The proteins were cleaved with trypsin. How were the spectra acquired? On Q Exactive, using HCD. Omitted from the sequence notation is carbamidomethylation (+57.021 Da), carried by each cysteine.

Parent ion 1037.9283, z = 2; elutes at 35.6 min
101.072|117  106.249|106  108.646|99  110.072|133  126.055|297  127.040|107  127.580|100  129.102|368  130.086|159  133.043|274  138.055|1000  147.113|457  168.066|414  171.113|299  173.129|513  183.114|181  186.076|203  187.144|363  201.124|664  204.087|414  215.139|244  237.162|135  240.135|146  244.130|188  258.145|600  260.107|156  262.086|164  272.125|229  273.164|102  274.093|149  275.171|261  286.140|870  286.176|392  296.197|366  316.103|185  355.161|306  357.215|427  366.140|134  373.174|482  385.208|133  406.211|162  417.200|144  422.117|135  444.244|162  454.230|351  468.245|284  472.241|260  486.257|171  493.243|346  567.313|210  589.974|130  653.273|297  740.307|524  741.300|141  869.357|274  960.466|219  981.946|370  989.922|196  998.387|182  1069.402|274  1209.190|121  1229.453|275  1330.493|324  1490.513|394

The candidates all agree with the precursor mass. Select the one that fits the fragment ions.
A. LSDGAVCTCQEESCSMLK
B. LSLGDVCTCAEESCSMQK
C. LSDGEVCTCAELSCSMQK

B; LSLGDVCTCAEESCSMQK. Matched fragment ions of the b and y series: 3 for A, 13 for B and 8 for C.

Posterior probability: 0.99
Peak identities:
- internal-LGD, 286.14
- b2, 201.12
- y2-NH3, 258.15
- y6, 740.31
- a2, 173.13
- internal-SLGD, 373.17
- y1, 147.11
- y12, 1490.51
- y1-H2O, 129.10
- b3-H2O, 296.20
- y4, 493.24
- y11, 1330.49
- y5, 653.27
- b5-H2O, 468.25
- y10, 1229.45
- imm(C(cam)), 133.04
- y7, 869.36
- y2, 275.17
- internal-GDV, 272.13
- b6-H2O, 567.31
- y8, 998.39
- b2-H2O, 183.11
- b5, 486.26
- y3, 406.21
- y1-NH3, 130.09
- internal-CTC, 422.12
- internal-LGDV, 385.21
- imm(Q), 101.07